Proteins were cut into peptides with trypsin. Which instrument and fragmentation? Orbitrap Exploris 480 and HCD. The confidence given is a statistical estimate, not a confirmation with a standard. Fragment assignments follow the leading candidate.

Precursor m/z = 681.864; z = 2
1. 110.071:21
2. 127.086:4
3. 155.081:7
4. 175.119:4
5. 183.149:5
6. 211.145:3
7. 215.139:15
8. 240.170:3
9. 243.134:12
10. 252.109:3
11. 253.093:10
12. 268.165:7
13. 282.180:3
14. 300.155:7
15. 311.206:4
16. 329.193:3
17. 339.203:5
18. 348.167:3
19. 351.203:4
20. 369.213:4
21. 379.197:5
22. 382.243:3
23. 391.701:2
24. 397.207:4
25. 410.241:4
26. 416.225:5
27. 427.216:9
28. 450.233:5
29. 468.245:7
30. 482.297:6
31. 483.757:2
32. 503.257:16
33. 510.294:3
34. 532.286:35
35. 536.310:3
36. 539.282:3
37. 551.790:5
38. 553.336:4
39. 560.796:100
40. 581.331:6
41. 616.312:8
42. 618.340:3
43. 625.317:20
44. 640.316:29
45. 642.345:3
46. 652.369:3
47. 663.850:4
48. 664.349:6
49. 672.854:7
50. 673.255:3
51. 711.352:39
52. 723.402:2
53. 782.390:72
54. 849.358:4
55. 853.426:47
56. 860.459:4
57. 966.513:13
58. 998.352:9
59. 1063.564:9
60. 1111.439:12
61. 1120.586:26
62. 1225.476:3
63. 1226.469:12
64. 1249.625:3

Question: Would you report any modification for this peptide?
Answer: No.

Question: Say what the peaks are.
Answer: y1 +R 175.119, y3 +GP 329.193, y4 +S 416.225, y5 +S 503.257, y6 +H 640.316, y7 +A 711.352, y8 +A 782.390, y8^2 391.701, y9 +A 853.426, y9^2 427.216, y10 +L 966.513, y10^2 483.757, y11 +P 1063.564, y11^2 532.286, y12 +G 1120.586, y12^2 560.796, y13 +E 1249.625, y13^2 625.317, b2 +LE 243.134, b3 +G 300.155, b4 +P 397.207, b5 +L 510.294, b6 +A 581.331, b7 +A 652.369, b8 +A 723.402, b9 +H 860.459, y12-H2O^2 551.790, y13-H2O^2 616.312, b4-H2O 379.197, a2 215.139, a4 369.213, a5 482.297, a6 553.336, prec-H2O^2 672.854, internal GP-CO 127.086, internal GP 155.081, internal PL-CO 183.149, internal PL 211.145, internal GPL 268.165, internal PLA 282.180, internal GPLA 339.203, immonium H 110.071

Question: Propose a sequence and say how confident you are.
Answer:
1. LEGPLAAAHSSGPR (almost certain)

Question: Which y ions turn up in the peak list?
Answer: y1, y3, y4, y5, y6, y7, y8, y9, y10, y11, y12 and y13.

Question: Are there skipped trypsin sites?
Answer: No, none.

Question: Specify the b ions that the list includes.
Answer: b2, b3, b4, b5, b6, b7, b8 and b9.